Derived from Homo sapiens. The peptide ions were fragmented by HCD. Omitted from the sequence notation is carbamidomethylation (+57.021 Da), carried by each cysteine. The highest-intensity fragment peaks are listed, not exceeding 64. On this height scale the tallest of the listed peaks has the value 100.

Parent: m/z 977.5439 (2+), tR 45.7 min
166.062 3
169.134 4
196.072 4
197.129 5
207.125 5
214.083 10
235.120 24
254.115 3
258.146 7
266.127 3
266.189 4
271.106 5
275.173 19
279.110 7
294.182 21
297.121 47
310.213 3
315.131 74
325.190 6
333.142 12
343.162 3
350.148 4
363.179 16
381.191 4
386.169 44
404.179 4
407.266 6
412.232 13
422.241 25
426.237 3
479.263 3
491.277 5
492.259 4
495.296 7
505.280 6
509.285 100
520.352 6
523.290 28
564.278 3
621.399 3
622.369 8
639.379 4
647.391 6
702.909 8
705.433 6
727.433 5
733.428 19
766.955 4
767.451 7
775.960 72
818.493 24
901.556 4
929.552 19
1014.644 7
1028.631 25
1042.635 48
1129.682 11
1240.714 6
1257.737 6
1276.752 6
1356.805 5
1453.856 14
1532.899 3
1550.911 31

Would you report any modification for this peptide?
Yes. To report: carbamylation on the N-terminus.

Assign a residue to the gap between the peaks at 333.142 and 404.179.
Taking the difference yields 71.037, in agreement with alanine (A), residue mass 71.037.

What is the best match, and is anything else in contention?
  [+43.0058]-STTAPPVQTPLPVIPHQK, probability 99%

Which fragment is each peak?
509.285: y(4)+
315.131: b(3)-H2O+
775.960: y(14)++
386.169: b(4)-H2O+
1550.911: y(14)+
523.290: int(PPVQT)
1028.631: y(9)+
422.241: int(PPVQ)
818.493: y(7)+
235.120: int(PH)
294.182: int(PPV)
275.173: y(2)+
363.179: int(PHQ)
1453.856: y(13)+
412.232: y(3)+
333.142: b(3)+
1129.682: y(10)+
214.083: b(2)-H2O+
622.369: y(5)+
258.146: y(2)-NH3+
767.451: y(14)-NH3++
520.352: int(PLPVI)
325.190: int(PVQ)
407.266: int(PLPV)
1240.714: y(11)-NH3+
1257.737: y(11)+
1356.805: y(12)+
727.433: y(13)++
197.129: int(PV)
207.125: int(PH-CO)
491.277: y(4)-H2O+
766.955: y(14)-H2O++
492.259: y(4)-NH3+
169.134: int(PV-CO)
404.179: b(4)+
266.127: int(HQ)
426.237: int(PVQT)
1532.899: y(14)-H2O+
310.213: int(LPV)